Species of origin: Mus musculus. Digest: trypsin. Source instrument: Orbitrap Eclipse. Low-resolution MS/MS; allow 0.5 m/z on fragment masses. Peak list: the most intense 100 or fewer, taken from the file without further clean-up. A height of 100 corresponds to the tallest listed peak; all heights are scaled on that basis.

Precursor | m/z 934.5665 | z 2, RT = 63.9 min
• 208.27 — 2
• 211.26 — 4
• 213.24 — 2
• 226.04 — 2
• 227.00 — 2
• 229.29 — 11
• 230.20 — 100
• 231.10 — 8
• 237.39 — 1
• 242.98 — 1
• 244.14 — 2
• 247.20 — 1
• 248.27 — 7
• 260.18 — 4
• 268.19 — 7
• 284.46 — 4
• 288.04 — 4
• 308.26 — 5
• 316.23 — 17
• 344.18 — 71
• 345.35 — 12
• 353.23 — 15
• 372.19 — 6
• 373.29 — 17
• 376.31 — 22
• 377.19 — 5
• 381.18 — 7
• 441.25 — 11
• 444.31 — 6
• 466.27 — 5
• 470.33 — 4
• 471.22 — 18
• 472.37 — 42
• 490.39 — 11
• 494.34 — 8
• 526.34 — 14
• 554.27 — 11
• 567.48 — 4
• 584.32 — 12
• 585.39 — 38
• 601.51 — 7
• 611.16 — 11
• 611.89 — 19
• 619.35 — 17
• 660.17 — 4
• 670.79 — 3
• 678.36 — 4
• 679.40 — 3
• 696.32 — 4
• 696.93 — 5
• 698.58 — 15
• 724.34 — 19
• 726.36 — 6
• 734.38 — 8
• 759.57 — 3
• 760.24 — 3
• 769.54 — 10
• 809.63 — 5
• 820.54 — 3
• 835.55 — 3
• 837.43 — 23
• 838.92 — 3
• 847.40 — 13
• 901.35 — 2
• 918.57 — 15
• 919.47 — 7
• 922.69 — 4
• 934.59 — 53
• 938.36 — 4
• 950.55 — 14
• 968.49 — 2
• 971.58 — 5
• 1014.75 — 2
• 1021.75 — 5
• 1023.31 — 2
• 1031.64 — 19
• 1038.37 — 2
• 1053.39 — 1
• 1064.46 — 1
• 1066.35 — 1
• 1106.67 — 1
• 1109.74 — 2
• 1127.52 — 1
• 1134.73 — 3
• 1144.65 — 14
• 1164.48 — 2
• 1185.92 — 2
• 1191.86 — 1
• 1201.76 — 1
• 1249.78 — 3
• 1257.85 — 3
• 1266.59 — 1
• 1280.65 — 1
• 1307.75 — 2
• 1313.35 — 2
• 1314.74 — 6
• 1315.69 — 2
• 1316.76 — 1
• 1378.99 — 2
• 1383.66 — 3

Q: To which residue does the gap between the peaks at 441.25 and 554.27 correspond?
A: Taking the difference yields 113.02, in agreement with leucine or isoleucine (L/I), residue mass 113.08.

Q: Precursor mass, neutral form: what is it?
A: The m/z less the proton mass (1.00728), all multiplied by 2, is 1867.118 Da.

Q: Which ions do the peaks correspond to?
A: 376.31 y1 +K[TMT6plex], 490.39 y2 +N, 619.35 y3 +E, 734.38 y4 +D, 847.40 y5 +L, 918.57 y6 +A, 1031.64 y7 +I, 1144.65 y8 +L, 1257.85 y9 +L, 1314.74 y10 +G, 344.18 b1 +[TMT6plex]-N, 441.25 b2 +P, 554.27 b3 +L, 611.16 b4 +G, 724.34 b5 +L, 837.43 b6 +L, 950.55 b7 +I, 1021.75 b8 +A, 1134.73 b9 +L, 1249.78 b10 +D, 472.37 y2-H2O, 820.54 b6-NH3, 316.23 a1, 526.34 a3, 696.32 a5, 922.69 a7, 377.19 y1 iso1, 919.47 y6 iso1, 1315.69 y10 iso1

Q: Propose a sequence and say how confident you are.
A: [TMT6plex]-NPLGLLIALDENK[TMT6plex] (prob. 99%)

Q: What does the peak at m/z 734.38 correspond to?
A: Peak m/z 734.38 -> y4: the last 4 residues (DENK), charge 1+.